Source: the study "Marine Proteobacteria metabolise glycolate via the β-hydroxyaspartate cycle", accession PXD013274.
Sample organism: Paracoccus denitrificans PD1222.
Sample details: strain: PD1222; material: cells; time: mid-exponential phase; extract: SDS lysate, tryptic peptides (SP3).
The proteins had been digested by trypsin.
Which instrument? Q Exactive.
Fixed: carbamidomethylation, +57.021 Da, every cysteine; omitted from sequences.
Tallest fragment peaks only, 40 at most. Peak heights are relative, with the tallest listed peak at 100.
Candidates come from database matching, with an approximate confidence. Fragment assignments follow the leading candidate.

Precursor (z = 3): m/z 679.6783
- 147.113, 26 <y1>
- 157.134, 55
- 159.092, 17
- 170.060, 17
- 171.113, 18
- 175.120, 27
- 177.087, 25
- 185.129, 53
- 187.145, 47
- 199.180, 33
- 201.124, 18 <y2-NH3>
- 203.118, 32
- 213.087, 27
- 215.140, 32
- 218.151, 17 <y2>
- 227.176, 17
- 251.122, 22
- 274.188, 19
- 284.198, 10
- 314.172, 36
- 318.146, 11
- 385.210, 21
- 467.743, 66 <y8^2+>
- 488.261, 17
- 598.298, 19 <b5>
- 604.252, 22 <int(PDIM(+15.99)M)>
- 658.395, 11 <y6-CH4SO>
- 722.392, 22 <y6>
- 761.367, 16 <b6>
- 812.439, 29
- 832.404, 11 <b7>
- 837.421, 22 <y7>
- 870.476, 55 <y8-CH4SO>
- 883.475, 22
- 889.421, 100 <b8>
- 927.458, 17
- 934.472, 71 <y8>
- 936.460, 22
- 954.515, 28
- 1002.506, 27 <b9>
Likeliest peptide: LFAHEYAGITPDIM(+15.99)MIAK (possible); alternatively LFAHEYAGITPDIMM(+15.99)IAK (possible)
Protein: Acetylornithine aminotransferase (argD, A1B3N9); Residues: 226-243; Organism: Paracoccus denitrificans; Neutral mass: 2036.013 Da